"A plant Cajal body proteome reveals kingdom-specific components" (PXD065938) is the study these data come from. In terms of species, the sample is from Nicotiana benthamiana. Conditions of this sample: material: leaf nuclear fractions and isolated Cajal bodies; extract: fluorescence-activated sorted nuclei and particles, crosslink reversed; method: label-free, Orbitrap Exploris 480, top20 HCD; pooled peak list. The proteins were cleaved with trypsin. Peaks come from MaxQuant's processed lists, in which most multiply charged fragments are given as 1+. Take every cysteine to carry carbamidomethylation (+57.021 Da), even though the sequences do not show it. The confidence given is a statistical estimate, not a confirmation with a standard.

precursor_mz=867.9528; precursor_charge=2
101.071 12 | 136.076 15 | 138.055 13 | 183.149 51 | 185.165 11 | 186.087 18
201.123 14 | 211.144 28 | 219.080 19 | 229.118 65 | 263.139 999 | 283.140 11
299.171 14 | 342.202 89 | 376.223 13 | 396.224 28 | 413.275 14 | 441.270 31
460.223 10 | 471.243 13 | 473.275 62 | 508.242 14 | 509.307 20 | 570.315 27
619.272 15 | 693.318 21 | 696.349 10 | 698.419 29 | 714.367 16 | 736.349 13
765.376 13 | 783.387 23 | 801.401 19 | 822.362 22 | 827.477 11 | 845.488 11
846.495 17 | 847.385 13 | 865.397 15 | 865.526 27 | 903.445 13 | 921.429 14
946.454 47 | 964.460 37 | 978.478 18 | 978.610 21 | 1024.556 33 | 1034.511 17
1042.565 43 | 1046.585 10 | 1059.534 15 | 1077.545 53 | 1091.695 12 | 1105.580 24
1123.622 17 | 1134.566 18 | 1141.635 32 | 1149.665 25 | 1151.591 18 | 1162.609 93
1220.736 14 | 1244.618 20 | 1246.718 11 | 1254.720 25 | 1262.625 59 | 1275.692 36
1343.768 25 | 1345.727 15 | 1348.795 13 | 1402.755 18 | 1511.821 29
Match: VELVEGSSYLGQPLPF, 0.99
Theoretical neutral mass: 1733.8876 Da
Error: +2.0 ppm
Explained intensity: 68%
Bonds covered: 12 of 15
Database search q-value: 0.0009
Observed mass: 1733.891 Da
Order taken from the database: V1-E2, G6-S7, P15-F16
Identified fragments: imm(Q) = 101.071, imm(Y) = 136.076, int. PL-CO = 183.149, int. GQ = 186.087, a2 = 201.123, int. PL = 211.144, b2 = 229.118, y2 = 263.139, int. GQP = 283.140, int. LGQ = 299.171, b3 = 342.202, y3 = 376.223, int. LGQP = 396.224, a4 = 413.275, b4 = 441.270, int. ELVE = 471.243, y4 = 473.275, b5 = 570.315, b7-H2O = 696.349, b7 = 714.367, b8-H2O = 783.387, b8 = 801.401, b9-H2O = 946.454, b9 = 964.460, b10-H2O = 1059.534, b10 = 1077.545, b11 = 1134.566, b12-H2O = 1244.618, b12 = 1262.625